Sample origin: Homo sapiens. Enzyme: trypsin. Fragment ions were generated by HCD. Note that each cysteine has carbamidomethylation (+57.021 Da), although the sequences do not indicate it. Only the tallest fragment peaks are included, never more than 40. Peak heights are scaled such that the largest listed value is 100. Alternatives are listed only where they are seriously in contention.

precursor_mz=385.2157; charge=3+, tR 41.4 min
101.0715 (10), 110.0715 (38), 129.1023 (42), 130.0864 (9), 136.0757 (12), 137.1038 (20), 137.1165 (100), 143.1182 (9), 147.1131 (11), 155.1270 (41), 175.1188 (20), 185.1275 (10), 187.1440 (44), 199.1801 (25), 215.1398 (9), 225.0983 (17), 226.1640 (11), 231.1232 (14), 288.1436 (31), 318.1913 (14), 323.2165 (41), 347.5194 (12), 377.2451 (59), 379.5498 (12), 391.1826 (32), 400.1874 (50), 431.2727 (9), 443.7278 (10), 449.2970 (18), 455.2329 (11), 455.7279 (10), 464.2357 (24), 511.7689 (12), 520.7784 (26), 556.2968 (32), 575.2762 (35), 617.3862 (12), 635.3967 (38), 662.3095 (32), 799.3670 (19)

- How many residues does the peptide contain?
  10 residues long.

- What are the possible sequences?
  ILKHSPESSR
Estimated confidence: near certain

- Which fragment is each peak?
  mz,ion
110.0715,immonium H
175.1188,y1
199.1801,a2
288.1436,y5(2+)
347.5194,y9(3+)
391.1826,y7-H2O(2+)
400.1874,y7(2+)
455.2329,y8-H2O(2+)
464.2357,y8(2+)
511.7689,y9-H2O(2+)
520.7784,y9(2+)
575.2762,y5
662.3095,y6
799.3670,y7